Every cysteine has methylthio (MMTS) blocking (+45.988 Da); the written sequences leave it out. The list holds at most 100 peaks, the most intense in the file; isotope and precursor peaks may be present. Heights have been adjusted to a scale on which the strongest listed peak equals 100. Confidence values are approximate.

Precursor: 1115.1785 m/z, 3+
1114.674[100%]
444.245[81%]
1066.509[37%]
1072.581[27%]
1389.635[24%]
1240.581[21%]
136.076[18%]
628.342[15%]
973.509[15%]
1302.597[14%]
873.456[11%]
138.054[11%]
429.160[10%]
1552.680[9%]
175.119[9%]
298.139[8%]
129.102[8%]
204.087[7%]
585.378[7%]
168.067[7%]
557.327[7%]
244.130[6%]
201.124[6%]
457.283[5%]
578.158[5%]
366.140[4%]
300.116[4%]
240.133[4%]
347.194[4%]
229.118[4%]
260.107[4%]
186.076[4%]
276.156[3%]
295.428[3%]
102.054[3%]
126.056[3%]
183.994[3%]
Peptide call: VEMQKPFIVPDSECAAYSGDQESQTLPAEK
Est. probability: 0.90
PTMs: only the fixed ones
Calculated monoisotopic mass: 3342.5094 Da
Matched intensity: 52%
From protein: SON DNA and RNA binding protein (SON, A0A8V0YE42)
Location: 1094-1123
Ions assigned:
102.054: immonium E
129.102: y1-H2O
136.076: immonium Y
201.124: a2
229.118: b2
260.107: internal MQ
276.156: y2
298.139: internal PAE
300.116: internal PDS
347.194: y3
429.160: internal PDSE
444.245: y4
557.327: y5
578.158: internal PDSEC
873.456: y8
973.509: b8
1072.581: b9
1302.597: y12
1389.635: y13
1552.680: y14

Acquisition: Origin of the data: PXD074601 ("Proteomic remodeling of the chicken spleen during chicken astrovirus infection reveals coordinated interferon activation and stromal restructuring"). Sample origin: Gallus gallus. Conditions of this sample: strain: specific-pathogen-free White Leghorn; material: spleen; time: 4 days post-infection. Digestion: trypsin. Recorded on Q Exactive.